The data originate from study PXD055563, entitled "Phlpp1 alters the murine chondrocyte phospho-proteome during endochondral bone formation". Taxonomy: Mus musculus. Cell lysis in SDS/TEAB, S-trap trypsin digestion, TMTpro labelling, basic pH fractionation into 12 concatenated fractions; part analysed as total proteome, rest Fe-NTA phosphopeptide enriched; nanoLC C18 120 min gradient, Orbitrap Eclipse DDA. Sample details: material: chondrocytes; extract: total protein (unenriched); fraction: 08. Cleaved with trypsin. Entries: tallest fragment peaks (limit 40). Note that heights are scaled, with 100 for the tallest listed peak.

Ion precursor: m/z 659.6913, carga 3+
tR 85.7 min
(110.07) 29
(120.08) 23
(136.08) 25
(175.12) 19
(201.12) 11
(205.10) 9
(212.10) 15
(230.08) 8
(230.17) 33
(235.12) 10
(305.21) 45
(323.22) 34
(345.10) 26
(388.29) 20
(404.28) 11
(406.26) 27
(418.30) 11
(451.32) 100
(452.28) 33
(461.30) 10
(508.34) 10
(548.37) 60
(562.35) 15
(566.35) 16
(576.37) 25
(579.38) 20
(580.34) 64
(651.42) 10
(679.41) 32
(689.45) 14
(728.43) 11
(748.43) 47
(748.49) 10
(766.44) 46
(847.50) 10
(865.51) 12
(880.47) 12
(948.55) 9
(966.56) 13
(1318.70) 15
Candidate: [TMTpro]-FQVSVTMDDAQK[TMTpro]
Conf.: near certain, 99%
Backbone bonds with an ion: 9 of 11; From protein: Serine/threonine-protein kinase WNK1 (Wnk1, P83741); Position in protein: 1855-1866; Taxon: Mus musculus; Measured neutral mass: 1976.052 Da; Order not shown by the fragments: D8-A10
Fragment assignments: 451.32: y1, 580.34: b2, 748.43: b4-H2O, 766.44: b4, 305.21: tag ion, 452.28: b1, 679.41: b3, 120.08: imm F, 579.38: y2, 562.35: y2-NH3, 966.56: b6, 880.47: y5, 865.51: b5, 201.12: int(VT), 651.42: a3, 847.50: b5-H2O, 948.55: b6-H2O